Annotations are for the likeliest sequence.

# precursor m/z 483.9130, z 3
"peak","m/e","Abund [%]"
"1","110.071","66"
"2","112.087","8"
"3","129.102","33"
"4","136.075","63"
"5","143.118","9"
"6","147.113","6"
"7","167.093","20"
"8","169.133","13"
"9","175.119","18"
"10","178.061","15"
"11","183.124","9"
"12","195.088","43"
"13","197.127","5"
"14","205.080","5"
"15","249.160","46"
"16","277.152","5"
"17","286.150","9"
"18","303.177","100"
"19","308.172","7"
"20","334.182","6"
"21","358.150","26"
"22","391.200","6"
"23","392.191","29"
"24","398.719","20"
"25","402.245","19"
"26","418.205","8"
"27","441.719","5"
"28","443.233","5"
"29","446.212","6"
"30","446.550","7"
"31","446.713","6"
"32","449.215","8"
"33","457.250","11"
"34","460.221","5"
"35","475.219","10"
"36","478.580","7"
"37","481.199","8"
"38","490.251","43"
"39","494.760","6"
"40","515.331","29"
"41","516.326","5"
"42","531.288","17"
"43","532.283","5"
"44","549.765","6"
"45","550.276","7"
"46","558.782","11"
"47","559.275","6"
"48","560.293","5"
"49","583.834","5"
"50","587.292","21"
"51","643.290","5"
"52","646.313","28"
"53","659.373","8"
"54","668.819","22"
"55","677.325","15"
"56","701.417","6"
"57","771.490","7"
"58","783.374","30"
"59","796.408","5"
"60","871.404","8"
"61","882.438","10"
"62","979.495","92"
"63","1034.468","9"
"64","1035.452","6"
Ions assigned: 110.071 imm(H) | 112.087 imm(R-NH3) | 136.075 imm(Y) | 167.093 internal GH-CO | 169.133 internal PV-CO | 175.119 y1 | 195.088 internal GH | 197.127 internal PV | 249.160 a2 | 277.152 b2 | 286.150 y2-NH3 | 303.177 y2 | 358.150 internal YGH | 392.191 y6 2+ | 418.205 y3 | 441.719 y7 2+ | 449.215 internal PVHD | 460.221 b8 2+ | 490.251 y8 2+ | 531.288 y4 | 550.276 b5-H2O | 558.782 y9 2+ | 587.292 y10 2+ | 646.313 y5 | 668.819 y11 2+ | 677.325 internal PVHDID | 783.374 y6 | 882.438 y7 | 979.495 y8
Peptide: LYGHPVHDIDQR (prob. 99%)
Modifications: none
Molecular formula: C64H96N20O19
Theoretical neutral mass: 1448.7161 Da
Explained intensity: 71%
Protein's organism: Akkermansia muciniphila
Precursor neutral mass: 1448.717 Da

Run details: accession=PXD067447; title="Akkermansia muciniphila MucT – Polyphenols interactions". The sample originates from Akkermansia muciniphila ATCC BAA-835. Recorded for this sample: strain: MucT (ATCC BAA-835); material: cells; medium: basal medium; treatment: vehicle control; time: 21 h. Enzyme: trypsin. The instrument in this experiment was Orbitrap Exploris 480; ions were fragmented by HCD.